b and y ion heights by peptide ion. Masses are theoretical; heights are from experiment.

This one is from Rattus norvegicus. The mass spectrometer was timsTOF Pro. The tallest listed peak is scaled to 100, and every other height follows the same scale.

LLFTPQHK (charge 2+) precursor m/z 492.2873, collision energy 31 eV
227.175 62 b2
284.172 22 y2
374.244 37 b3
412.230 24 y3
509.283 27 y4
572.344 41 b5
610.331 41 y5
700.403 10 b6
757.399 100 y6
870.483 5 y7

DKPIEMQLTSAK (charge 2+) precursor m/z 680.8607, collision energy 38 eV
244.129 73 b2
305.182 57 y3
341.182 100 b3
406.230 60 y4
519.314 46 y5
583.309 42 b5
647.372 65 y6
714.349 50 b6
778.413 46 y7
907.455 69 y8
955.492 18 b8
1020.539 38 y9
1056.539 44 b9
1117.592 80 y10
1214.609 62 b11

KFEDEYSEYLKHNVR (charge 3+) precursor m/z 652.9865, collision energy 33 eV
388.230 84 y3
405.213 74 b3
525.289 100 y4
653.384 45 y5
766.468 50 y6
776.873 79 y12++
785.365 82 b12++
812.346 60 b6
841.394 82 y13++
842.386 62 b13++
891.920 19 b14++
899.378 59 b7
914.929 57 y14++
929.532 13 y7
1028.421 81 b8
1145.606 45 y9
1191.484 42 b9
1304.568 47 b10
1308.670 10 y10
1432.663 39 b11
1437.712 50 y11

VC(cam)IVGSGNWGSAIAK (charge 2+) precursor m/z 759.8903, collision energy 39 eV
218.150 7 y2
260.106 62 b2
331.234 28 y3
373.190 100 b3
402.271 48 y4
472.259 24 b4
489.303 22 y5
529.280 30 b5
546.325 44 y6
616.312 24 b6
673.334 4 b7
732.404 46 y7
787.377 5 b8
846.447 21 y8
903.468 43 y9
973.456 19 b9
990.500 25 y10
1030.477 8 b10
1047.522 91 y11
1117.510 14 b11
1146.590 33 y12
1188.547 13 b12
1259.674 30 y13

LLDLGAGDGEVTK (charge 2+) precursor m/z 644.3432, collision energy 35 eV
227.175 75 b2
342.202 45 b3
533.293 100 y5
583.345 39 b6
705.341 27 y7
776.378 54 y8
833.400 43 y9
946.484 17 y10
1040.526 22 b11
1061.511 24 y11
1174.595 54 y12

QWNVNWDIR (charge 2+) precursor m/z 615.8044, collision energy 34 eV
288.203 82 y2
403.230 67 y3
528.257 68 b4
589.309 66 y4
642.299 74 b5
703.352 100 y5
802.421 56 y6
916.464 88 y7
1056.490 25 b8
1102.543 63 y8

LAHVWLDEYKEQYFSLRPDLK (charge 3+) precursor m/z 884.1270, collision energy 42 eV
260.197 27 y2
304.171 59 b5++
322.187 51 b3
421.256 61 b4
472.277 57 y4
692.848 86 b11++
741.462 91 y6
756.878 90 b12++
828.494 68 y7
843.946 66 y13++
908.467 94 y14++
964.489 74 b8
965.981 78 y15++
975.562 10 y8
1115.563 100 y17++
1127.552 93 b9
1138.625 58 y9
1165.097 69 y18++
1196.092 76 b19++
1252.634 50 b20++

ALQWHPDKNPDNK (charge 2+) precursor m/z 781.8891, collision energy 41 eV
261.156 67 y2
313.187 51 b3
376.183 46 y3
473.235 71 y4
499.266 79 b4
587.278 100 y5
636.325 99 b5
715.373 89 y6
830.400 60 y7
848.405 76 b7
927.453 36 y8
1064.512 97 y9
1090.543 83 b9
1250.591 50 y10
1302.623 51 b11

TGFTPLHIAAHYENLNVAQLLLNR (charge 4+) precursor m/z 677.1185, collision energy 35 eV
515.330 92 y4
573.806 41 b11++
628.414 51 y5
756.473 100 y6
827.510 45 y7
833.423 34 b15++
867.472 47 b8
890.444 23 b16++
926.578 27 y8
938.509 9 b9
939.979 45 b17++
975.497 41 b18++

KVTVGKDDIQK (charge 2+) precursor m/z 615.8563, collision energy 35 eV
275.171 39 y2
388.255 35 y3
428.287 32 b4
503.282 56 y4
618.309 32 y5
728.430 49 b7
746.404 35 y6
803.426 62 y7
843.457 43 b8
902.494 100 y8
956.541 51 b9
1003.542 54 y9
1084.600 47 b10
1102.610 32 y10

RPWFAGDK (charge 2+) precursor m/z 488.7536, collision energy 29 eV
254.161 17 b2
262.140 41 y2
319.161 32 y3
390.198 17 y4
440.240 30 b3
537.267 15 y5
587.309 42 b4
658.346 38 b5
715.367 69 b6
723.346 33 y6
820.399 31 y7
830.394 100 b7

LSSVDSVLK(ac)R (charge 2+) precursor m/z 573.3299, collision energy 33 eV
288.155 30 b3
345.224 29 y2
458.309 40 y3
502.251 33 b5
557.377 60 y4
644.409 79 y5
688.351 14 b7
759.436 73 y6
858.504 83 y7
945.536 100 y8
1032.568 36 y9

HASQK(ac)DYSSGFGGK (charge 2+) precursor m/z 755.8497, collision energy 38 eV
209.103 38 b2
261.156 82 y3
296.135 34 b3
408.224 44 y4
424.194 100 b4
465.246 58 y5
552.278 68 y6
594.299 49 b5
639.310 44 y7
709.326 61 b6
802.373 88 y8
872.390 17 b7
917.400 67 y9
959.422 46 b8
1046.454 35 b9
1087.505 45 y10
1103.475 37 b10
1215.564 31 y11
1250.544 35 b11
1302.596 42 y12
1307.565 46 b12
1364.587 26 b13
1373.633 26 y13

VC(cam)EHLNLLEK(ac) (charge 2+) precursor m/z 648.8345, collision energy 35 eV
260.106 51 b2
318.166 23 y2
389.149 31 b3
431.250 29 y3
526.208 29 b4
544.334 23 y4
639.292 62 b5
753.335 100 b6
866.419 82 b7
908.520 30 y7
979.503 44 b8
1037.563 19 y8
1108.546 25 b9
1197.593 28 y9